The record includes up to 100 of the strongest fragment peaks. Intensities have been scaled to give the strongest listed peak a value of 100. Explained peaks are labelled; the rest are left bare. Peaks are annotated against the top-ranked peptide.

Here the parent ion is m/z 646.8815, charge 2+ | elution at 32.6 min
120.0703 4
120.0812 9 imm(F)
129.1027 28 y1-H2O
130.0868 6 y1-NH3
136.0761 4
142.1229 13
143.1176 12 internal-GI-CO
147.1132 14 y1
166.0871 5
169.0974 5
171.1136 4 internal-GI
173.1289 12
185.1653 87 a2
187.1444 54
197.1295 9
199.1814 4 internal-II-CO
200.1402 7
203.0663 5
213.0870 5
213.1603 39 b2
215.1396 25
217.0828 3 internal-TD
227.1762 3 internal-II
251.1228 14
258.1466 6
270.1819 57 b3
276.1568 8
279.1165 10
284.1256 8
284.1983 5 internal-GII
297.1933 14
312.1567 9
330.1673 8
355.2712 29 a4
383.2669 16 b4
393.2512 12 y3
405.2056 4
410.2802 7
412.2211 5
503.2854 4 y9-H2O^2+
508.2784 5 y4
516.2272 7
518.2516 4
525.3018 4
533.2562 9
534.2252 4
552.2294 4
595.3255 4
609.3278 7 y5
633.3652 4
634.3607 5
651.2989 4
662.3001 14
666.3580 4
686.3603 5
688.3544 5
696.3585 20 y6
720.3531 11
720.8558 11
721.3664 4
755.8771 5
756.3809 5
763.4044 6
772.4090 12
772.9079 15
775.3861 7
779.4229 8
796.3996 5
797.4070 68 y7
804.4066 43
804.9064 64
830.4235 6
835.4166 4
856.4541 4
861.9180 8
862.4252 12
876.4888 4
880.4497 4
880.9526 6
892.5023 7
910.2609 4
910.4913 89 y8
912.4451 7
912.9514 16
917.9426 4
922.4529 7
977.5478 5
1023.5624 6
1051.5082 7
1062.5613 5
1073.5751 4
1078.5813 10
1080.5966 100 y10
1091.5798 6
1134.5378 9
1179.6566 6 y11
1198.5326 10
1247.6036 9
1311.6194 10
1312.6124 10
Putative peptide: LVGIITSTDFVK (near certain)
PTMs: none
From protein: CBS domain (MMP1252, Q6LXU5)
Protein's organism: Methanococcus maripaludis
Residues whose order the peaks leave open: F10-V11
Likely interfering peptide: ITDPAKLM(ox)EFIEQEEK, charge 3, m/z 646.33; its peaks: b2 215.1396, y2 276.1568, b3 330.1673, y4 533.2562, y5 662.3001, y6 775.3861, y7 922.4529, y9 1198.5326, y10 1311.6194

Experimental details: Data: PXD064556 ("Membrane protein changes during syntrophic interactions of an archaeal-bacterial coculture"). Organisms in this study: Nitratidesulfovibrio vulgaris str. Hildenborough and Methanococcus maripaludis S2. Sample details: treatment: monoculture; material: whole cells; medium: CCMA medium, anaerobic, 37 °C; time: stationary phase. Proteins were digested with trypsin. Setup: Orbitrap Exploris 480, HCD.